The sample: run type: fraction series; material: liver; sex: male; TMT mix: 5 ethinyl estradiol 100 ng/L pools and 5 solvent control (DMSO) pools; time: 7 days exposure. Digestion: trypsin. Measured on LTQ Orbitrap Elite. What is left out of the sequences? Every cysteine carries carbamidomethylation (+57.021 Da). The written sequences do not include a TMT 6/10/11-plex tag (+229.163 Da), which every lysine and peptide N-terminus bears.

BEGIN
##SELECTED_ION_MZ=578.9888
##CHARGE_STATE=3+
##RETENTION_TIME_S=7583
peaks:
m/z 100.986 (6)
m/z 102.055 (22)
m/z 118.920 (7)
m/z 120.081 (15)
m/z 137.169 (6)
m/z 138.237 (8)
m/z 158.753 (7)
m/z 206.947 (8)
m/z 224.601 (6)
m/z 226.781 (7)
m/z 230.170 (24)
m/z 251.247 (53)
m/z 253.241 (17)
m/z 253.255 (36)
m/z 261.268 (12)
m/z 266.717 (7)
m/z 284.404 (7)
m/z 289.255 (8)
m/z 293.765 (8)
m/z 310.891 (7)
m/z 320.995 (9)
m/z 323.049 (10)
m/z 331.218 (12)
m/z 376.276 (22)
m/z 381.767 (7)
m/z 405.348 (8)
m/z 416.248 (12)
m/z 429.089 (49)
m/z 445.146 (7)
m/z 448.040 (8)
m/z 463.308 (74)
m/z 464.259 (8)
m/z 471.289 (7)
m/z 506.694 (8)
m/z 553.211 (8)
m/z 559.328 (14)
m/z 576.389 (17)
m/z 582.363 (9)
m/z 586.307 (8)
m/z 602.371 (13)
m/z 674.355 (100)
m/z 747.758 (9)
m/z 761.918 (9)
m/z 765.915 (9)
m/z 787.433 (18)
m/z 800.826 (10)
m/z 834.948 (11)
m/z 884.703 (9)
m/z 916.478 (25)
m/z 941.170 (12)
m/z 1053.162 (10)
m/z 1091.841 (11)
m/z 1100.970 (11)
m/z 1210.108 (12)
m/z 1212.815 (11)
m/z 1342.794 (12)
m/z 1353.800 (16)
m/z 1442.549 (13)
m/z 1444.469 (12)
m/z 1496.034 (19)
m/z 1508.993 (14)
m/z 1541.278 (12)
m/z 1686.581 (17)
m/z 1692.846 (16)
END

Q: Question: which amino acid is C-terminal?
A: Lysine (K)

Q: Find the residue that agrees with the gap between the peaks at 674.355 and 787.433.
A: A difference of 113.078 is observed; it matches leucine or isoleucine (L/I), residue mass 113.084.

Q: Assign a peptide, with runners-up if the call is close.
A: TIDDLEENLSK
Posterior probability: 99%
Also possible: none close

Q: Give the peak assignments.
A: 102.055 -> immonium E, 230.170 -> intact tag, 331.218 -> b1, 376.276 -> y1, 463.308 -> y2, 559.328 -> b3, 576.389 -> y3, 674.355 -> b4, 787.433 -> b5, 916.478 -> b6